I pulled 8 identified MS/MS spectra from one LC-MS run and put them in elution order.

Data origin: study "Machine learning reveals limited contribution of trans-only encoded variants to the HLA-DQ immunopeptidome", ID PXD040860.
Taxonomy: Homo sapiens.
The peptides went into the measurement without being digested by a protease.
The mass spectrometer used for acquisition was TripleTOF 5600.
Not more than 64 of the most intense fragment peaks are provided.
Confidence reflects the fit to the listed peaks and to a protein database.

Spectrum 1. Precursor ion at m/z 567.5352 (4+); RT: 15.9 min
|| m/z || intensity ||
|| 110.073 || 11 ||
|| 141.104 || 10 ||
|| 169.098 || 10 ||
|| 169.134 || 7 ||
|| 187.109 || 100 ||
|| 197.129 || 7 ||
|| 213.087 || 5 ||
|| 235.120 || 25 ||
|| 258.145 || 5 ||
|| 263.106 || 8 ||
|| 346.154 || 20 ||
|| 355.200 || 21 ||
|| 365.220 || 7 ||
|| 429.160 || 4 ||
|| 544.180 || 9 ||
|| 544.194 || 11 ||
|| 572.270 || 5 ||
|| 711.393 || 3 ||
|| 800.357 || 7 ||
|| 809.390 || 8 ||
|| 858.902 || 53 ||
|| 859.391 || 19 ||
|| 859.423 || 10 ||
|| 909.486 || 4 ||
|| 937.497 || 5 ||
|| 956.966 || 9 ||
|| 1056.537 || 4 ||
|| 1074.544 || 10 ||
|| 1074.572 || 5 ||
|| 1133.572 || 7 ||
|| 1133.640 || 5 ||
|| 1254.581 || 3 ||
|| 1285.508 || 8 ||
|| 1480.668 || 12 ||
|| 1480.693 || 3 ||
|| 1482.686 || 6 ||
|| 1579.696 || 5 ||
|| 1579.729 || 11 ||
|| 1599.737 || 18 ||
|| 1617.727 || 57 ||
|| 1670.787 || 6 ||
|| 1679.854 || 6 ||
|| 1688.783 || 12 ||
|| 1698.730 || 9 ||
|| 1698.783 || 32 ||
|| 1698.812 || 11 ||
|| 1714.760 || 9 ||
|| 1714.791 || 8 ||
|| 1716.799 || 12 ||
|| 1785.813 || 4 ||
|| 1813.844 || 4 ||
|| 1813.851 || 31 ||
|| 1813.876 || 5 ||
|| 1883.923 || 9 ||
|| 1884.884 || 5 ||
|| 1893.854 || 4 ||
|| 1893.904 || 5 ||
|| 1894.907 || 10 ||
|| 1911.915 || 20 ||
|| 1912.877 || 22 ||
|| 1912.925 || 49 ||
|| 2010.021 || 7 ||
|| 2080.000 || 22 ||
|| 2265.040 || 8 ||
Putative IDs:
1. HPEGQLKFHPDTDDVPVPAPA (highly likely)
Mods: none
Calculated monoisotopic mass: 2266.1018 Da
Protein: Nucleobindin-1 (NUCB1, Q02818)
Fragment ions: [(187.109, "y2"), (258.145, "y3"), (355.200, "y4"), (235.120, "b2"), (937.497, "b8"), (1074.544, "b9"), (1617.727, "b14"), (1716.799, "b15"), (858.902, "b15²⁺"), (1813.851, "b16"), (1912.925, "b17"), (956.966, "b17²⁺"), (169.098, "y2-H2O"), (346.154, "b3-H2O"), (1056.537, "b9-H2O"), (1599.737, "b14-H2O"), (800.357, "b14-H2O²⁺"), (1698.783, "b15-H2O"), (1894.907, "b17-H2O"), (169.134, "int. VP-CO"), (197.129, "int. VP"), (213.087, "int. PD"), (365.220, "int. PVPA"), (429.160, "int. PDTD"), (110.073, "H immonium")]

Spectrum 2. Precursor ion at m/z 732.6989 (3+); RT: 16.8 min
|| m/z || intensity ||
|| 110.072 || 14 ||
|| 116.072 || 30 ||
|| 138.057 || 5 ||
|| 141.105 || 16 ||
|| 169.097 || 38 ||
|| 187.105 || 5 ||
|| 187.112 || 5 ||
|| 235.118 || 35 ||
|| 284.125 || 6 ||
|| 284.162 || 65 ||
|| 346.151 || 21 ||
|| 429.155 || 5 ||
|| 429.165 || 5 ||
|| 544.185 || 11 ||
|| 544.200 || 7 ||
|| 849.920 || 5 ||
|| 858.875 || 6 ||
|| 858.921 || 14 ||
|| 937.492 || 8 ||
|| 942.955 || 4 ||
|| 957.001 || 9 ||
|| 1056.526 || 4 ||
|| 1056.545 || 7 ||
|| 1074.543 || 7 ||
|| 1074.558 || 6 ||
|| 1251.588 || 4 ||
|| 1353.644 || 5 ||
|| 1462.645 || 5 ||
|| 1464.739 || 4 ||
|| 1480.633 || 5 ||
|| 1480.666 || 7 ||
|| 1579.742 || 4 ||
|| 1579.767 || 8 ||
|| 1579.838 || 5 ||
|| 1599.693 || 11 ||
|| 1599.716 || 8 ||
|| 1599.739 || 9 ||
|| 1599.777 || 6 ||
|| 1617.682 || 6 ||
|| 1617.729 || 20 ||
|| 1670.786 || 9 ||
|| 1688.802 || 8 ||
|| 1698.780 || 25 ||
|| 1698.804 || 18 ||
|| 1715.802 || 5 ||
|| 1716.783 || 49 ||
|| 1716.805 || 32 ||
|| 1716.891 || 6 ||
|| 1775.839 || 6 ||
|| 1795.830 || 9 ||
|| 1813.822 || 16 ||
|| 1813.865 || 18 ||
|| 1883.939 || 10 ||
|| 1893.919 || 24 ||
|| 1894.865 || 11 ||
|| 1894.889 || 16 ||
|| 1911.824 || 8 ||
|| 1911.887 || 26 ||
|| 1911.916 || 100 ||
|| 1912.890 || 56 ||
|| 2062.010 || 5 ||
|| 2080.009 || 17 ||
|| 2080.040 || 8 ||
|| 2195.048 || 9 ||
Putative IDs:
1. HPEGQLKFHPDTDDVPVPAP (highly likely)
Mods: none
Calculated monoisotopic mass: 2195.0647 Da
Protein: Nucleobindin-1 (NUCB1, Q02818)
Fragment ions: [(116.072, "y1"), (187.105, "y2"), (284.162, "y3"), (235.118, "b2"), (937.492, "b8"), (1074.543, "b9"), (1617.729, "b14"), (1716.805, "b15"), (1813.865, "b16"), (1912.890, "b17"), (169.097, "y2-H2O"), (346.151, "b3-H2O"), (1056.545, "b9-H2O"), (1599.716, "b14-H2O"), (1698.780, "b15-H2O"), (1795.830, "b16-H2O"), (1894.889, "b17-H2O"), (1688.802, "a15"), (284.125, "int. PEG"), (429.165, "int. PDTD"), (110.072, "H immonium")]

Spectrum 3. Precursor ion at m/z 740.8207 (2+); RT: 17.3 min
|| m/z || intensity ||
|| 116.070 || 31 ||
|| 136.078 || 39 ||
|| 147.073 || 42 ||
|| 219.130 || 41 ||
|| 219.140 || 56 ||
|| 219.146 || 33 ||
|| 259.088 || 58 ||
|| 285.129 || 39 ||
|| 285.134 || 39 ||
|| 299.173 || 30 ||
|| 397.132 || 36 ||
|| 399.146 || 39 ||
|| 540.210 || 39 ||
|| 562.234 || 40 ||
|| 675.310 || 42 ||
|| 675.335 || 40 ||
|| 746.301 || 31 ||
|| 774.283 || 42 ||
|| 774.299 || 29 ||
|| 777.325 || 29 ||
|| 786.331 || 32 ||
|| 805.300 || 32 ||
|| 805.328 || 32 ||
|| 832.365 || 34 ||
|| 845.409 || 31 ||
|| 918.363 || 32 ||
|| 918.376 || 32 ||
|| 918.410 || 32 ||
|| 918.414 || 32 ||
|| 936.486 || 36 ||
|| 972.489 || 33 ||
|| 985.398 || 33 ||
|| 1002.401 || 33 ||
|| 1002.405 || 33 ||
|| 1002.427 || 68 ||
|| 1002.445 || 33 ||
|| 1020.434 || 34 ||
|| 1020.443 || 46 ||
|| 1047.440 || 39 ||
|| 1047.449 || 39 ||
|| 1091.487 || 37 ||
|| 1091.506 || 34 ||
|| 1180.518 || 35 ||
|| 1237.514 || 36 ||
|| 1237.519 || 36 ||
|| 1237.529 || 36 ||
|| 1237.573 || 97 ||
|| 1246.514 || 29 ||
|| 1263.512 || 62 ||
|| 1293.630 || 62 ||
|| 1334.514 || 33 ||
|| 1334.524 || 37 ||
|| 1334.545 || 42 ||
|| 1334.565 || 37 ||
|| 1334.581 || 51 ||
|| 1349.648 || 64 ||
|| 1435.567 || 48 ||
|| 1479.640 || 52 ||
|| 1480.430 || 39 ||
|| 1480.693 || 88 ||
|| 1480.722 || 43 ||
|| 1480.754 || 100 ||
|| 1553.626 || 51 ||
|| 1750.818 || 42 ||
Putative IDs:
1. NEGGYFHIETDAQ (highly likely)
Mods: none
Calculated monoisotopic mass: 1479.6266 Da
Protein: Desmoglein-2 (DSG2, Q14126)
Fragment ions: [(1180.518, "y10"), (1237.529, "y11"), (805.328, "b7"), (918.410, "b8"), (1047.449, "b9"), (1263.512, "b11"), (1334.565, "b12"), (1246.514, "b11-NH3"), (777.325, "a7"), (136.078, "Y immonium")]

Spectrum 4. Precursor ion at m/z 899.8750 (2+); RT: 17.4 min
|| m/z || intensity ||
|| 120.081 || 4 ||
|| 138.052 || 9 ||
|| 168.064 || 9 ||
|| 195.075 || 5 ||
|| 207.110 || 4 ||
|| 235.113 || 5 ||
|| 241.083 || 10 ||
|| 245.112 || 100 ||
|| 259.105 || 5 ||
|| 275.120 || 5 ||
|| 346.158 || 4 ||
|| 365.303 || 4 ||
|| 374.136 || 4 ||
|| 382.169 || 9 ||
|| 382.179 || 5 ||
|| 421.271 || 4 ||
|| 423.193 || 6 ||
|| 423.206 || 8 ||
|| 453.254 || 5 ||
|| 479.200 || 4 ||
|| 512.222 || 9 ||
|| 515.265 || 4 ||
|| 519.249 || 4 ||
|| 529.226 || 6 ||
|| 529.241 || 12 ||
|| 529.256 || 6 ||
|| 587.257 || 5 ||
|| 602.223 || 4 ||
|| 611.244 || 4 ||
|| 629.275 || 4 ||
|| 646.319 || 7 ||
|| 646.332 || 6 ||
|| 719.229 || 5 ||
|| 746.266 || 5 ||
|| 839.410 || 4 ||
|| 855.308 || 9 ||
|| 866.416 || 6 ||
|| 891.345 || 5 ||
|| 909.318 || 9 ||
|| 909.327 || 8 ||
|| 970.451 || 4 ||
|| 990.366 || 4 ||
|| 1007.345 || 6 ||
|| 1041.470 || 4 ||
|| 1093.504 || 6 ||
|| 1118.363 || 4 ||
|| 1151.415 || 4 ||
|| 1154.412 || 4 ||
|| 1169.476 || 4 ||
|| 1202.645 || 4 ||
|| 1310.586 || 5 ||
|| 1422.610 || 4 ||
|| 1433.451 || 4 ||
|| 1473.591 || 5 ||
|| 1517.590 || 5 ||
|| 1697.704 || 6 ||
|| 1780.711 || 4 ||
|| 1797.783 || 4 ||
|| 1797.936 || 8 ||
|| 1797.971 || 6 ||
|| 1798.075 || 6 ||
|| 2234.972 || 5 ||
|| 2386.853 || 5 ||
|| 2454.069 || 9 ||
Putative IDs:
1. NPTSFVYGSNDENEPE (highly likely)
Mods: none
Calculated monoisotopic mass: 1797.7330 Da
Protein: Integrin alpha-4 (ITGA4, P13612)
Fragment ions: [(245.112, "y2"), (990.366, "y9"), (646.319, "b6"), (866.416, "b8"), (195.075, "b2-NH3"), (382.169, "b4-H2O"), (529.241, "b5-H2O"), (891.345, "precursor-NH3²⁺"), (259.105, "int. GSN"), (120.081, "F immonium")]

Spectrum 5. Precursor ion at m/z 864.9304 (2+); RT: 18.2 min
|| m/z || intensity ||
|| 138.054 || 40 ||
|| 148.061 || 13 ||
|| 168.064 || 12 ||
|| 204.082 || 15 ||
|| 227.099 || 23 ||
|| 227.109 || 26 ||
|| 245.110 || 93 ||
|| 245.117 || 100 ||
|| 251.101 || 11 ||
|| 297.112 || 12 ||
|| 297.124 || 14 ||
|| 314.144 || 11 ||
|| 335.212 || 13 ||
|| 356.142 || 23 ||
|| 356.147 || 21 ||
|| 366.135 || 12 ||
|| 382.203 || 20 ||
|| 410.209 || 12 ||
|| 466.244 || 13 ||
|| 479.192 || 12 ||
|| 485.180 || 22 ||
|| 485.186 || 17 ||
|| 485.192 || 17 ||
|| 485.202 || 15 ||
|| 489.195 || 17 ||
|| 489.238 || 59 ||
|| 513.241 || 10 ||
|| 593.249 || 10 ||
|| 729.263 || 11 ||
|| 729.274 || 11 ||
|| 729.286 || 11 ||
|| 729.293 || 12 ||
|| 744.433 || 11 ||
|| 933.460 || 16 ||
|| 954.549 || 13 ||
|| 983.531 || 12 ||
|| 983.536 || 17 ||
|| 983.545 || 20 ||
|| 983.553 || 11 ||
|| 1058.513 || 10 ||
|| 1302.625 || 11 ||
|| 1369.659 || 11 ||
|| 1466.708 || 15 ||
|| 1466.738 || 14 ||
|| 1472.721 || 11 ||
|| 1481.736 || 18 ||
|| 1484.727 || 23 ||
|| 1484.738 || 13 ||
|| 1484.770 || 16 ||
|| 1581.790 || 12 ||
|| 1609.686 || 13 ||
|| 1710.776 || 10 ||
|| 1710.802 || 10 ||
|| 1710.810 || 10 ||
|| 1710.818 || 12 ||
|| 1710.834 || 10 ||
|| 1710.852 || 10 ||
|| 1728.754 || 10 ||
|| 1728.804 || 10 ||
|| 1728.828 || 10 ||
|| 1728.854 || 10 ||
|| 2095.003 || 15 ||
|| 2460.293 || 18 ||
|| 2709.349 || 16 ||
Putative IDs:
1. QQGLGFQKLPEEEPE (highly likely)
Mods: none
Calculated monoisotopic mass: 1727.8366 Da
Protein: Lymphotoxin-beta (LTB, Q06643)
Fragment ions: [(148.061, "y1"), (245.110, "y2"), (729.293, "y6"), (1302.625, "y11"), (1472.721, "y13"), (314.144, "b3"), (1484.738, "b13"), (1581.790, "b14"), (227.099, "y2-H2O"), (356.147, "y3-H2O"), (485.186, "y4-H2O"), (297.124, "b3-NH3"), (410.209, "b4-NH3"), (466.244, "b5-H2O"), (983.531, "b9-NH3"), (1466.738, "b13-H2O"), (1728.854, "precursor")]

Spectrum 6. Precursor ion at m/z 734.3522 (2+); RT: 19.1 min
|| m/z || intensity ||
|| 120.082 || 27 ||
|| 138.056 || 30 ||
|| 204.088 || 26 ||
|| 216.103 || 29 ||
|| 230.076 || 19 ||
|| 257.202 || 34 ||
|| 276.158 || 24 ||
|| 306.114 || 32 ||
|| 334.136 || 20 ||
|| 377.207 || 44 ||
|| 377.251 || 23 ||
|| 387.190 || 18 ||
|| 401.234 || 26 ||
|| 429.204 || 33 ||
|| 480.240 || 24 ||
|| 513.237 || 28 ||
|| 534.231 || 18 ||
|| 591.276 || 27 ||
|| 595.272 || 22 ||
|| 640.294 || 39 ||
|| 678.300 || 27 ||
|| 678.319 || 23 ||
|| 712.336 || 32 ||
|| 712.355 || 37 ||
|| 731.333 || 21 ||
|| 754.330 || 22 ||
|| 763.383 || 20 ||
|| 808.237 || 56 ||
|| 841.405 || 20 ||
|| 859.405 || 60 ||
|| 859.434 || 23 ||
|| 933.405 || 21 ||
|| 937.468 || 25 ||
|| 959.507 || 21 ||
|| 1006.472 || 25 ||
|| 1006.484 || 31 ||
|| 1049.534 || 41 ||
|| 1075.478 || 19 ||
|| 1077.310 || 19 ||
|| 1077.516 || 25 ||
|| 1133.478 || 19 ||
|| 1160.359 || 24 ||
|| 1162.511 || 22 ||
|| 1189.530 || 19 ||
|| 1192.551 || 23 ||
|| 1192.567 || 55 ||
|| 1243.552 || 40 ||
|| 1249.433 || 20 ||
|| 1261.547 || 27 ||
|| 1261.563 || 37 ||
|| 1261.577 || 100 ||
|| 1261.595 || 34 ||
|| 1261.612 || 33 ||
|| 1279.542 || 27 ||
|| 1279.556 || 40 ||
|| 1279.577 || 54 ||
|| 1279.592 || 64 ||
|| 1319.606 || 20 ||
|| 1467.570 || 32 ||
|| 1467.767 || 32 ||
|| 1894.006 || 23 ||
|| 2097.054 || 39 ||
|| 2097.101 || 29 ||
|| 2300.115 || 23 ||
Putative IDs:
1. VDNTTAKEFADSLG (highly likely)
Mods: none
Calculated monoisotopic mass: 1466.6889 Da
Fragment ions: [(276.158, "y3"), (937.468, "y9"), (859.405, "b8"), (1006.484, "b9"), (1077.516, "b10"), (1192.551, "b11"), (1279.577, "b12"), (640.294, "b12²⁺"), (591.276, "y6-H2O"), (513.237, "b5-H2O"), (712.355, "b7-H2O"), (841.405, "b8-H2O"), (1261.563, "b12-H2O"), (387.190, "int. ADSL"), (120.082, "F immonium")]

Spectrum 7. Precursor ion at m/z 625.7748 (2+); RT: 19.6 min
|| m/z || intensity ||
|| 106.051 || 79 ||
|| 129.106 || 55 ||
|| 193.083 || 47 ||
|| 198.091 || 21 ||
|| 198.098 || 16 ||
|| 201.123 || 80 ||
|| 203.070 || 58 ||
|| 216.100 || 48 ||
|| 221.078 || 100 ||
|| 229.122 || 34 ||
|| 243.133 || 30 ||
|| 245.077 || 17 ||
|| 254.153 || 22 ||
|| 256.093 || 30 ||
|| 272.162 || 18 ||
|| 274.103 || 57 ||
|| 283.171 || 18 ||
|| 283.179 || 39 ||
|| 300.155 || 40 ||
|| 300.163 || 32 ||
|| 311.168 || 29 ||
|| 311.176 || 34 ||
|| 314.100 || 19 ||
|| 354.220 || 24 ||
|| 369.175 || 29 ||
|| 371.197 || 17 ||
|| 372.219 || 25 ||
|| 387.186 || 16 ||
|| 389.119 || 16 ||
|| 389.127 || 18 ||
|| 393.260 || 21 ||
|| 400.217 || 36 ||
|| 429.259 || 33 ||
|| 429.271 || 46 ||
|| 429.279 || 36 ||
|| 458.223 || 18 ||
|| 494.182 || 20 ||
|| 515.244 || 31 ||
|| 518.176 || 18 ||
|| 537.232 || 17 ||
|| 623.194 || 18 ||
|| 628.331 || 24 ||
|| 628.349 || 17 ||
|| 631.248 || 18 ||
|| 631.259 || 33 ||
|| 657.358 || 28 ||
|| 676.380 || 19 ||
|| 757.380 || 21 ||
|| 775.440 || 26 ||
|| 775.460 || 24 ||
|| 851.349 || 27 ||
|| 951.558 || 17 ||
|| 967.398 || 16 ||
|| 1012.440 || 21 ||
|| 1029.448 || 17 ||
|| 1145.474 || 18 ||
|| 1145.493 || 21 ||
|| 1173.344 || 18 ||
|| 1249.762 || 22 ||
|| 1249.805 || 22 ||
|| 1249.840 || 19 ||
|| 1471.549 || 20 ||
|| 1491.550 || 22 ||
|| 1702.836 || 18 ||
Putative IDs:
1. GASLADLEDSADS (almost certain)
Mods: none
Calculated monoisotopic mass: 1249.5310 Da
Protein: Integral membrane protein DGCR2/IDD (DGCR2, P98153)
Fragment ions: [(106.051, "y1"), (221.078, "y2"), (494.182, "y5"), (216.100, "b3"), (400.217, "b5"), (515.244, "b6"), (628.331, "b7"), (757.380, "b8"), (1145.493, "b12"), (203.070, "y2-H2O"), (274.103, "y3-H2O"), (198.091, "b3-H2O"), (311.168, "b4-H2O"), (1012.440, "b11-H2O"), (254.153, "int. ASL-H2O"), (272.162, "int. ASL"), (300.155, "int. LAD")]

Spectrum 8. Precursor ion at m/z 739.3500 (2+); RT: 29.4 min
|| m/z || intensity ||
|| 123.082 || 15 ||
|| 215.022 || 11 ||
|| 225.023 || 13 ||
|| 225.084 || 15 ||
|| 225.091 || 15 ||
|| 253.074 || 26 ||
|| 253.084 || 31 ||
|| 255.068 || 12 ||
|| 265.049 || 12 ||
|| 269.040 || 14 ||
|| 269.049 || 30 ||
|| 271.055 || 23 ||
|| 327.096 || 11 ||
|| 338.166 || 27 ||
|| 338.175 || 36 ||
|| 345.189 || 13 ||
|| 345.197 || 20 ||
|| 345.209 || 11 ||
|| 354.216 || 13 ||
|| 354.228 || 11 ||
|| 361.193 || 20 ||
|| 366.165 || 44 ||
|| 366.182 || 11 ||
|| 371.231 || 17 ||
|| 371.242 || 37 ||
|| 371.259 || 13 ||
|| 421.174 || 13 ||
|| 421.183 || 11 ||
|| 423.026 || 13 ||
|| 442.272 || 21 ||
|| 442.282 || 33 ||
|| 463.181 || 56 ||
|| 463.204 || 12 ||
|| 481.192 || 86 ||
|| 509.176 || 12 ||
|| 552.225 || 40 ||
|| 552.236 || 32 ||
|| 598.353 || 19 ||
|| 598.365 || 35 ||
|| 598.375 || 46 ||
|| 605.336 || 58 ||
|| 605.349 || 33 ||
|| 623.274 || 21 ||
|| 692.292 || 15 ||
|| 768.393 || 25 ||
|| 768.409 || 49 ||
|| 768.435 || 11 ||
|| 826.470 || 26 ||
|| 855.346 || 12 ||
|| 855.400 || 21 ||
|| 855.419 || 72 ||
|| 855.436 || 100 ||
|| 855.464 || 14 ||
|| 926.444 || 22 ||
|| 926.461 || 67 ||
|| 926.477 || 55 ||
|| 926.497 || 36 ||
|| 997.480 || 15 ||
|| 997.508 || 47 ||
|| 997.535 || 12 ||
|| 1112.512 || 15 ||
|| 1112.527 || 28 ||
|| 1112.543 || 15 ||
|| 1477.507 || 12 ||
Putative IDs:
1. SPAKPSGETAADSM(ox)I (highly likely)
Mods: oxidation on M14
Calculated monoisotopic mass: 1476.6766 Da
Fragment ions: [(366.165, "y3"), (481.192, "y4"), (552.236, "y5"), (623.274, "y6"), (855.419, "b9"), (926.461, "b10"), (997.508, "b11"), (1112.527, "b12"), (463.181, "y4-H2O")]